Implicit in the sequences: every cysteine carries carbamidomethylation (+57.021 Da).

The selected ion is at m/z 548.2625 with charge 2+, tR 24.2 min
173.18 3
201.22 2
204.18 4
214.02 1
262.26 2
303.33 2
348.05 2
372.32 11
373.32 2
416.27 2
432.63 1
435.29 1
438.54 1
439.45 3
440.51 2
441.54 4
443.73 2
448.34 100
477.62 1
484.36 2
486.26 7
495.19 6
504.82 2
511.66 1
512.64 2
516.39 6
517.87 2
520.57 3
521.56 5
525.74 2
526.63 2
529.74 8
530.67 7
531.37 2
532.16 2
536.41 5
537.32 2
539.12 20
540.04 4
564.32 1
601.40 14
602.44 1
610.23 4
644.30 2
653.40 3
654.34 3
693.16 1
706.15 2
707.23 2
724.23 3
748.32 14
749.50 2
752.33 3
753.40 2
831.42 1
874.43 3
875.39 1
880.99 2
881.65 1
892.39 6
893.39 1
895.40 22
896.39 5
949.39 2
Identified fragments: y8(2+) at 448.34, y8 at 895.40, prec-18(2+) at 539.12, y7 at 748.32, y6 at 601.40, y4 at 372.32, y5 at 486.26, b8 at 892.39, b4 at 495.19, y8 isotope at 896.39, y2 at 204.18, b5 at 610.23, a2 at 173.18, b8-18 at 874.43, b6 at 724.23, b6-17 at 707.23, b3 at 348.05, y7 isotope at 749.50, y9(2+) at 504.82, y4 isotope at 373.32, b8 isotope at 893.39, y6 isotope at 602.44
Leading candidate: SLFM(+15.99)DNPAGK
Est. probability: 99%
Formula: C47H74N12O16S
Protein: CCT-beta (Tb11.42.0003, Q386W9)
Position in protein: 72-81
Measured neutral mass: 1094.510 Da
Stretches of unproven order: P7-A8, G9-K10

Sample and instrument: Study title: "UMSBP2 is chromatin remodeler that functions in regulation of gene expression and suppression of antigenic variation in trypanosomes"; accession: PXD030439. The sample material stems from Trypanosoma brucei. Experimental condition: material: cell lysate; treatment: affinity pull-down with TbUMSBP2 bait; extract: high-salt eluate, SDS-PAGE gel band, tryptic digest. enzyme=trypsin. Run on LTQ Orbitrap, fragmented with CID. Fragment tolerance: 0.5 m/z.